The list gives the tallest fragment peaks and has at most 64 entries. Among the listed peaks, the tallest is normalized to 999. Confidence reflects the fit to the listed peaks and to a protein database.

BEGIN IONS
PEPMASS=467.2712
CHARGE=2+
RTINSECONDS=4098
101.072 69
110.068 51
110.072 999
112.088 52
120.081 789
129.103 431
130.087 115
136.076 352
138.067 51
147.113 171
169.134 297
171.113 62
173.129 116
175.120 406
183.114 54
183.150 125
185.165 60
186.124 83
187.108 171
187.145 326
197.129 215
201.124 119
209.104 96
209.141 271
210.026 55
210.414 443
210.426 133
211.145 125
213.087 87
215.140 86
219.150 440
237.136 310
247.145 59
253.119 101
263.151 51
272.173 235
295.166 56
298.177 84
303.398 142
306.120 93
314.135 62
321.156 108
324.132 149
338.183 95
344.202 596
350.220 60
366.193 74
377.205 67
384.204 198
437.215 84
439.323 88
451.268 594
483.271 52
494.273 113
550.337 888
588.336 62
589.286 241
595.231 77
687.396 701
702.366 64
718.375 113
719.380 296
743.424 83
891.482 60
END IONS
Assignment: FVHVIYR
Reliability: 0.98
Not ruled out: -
Formula: C46H68N12O9
Calculated monoisotopic mass: 932.5232 Da
Matched intensity: 55%
Residues whose order the peaks leave open: F1-V2
Ion assignments:
m/z 110.072: Imm-H
m/z 550.337: y(4)+
m/z 120.081: Imm-F
m/z 687.396: y(5)+
m/z 344.202: y(5)++
m/z 451.268: y(3)+
m/z 219.150: a(2)+
m/z 175.120: y(1)+
m/z 136.076: Imm-Y
m/z 237.136: int. VH
m/z 209.141: int. VH-CO
m/z 384.204: b(3)+
m/z 321.156: y(2)-NH3+
m/z 338.183: y(2)+
m/z 366.193: b(3)-H2O+
m/z 350.220: int. HVI
m/z 247.145: b(2)+
m/z 112.088: Imm-R-NH3
m/z 483.271: b(4)+

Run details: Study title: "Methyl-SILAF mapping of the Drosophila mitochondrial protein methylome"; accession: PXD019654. Sample organism: Drosophila melanogaster. Digested with trypsin. Precursor fragmentation: HCD.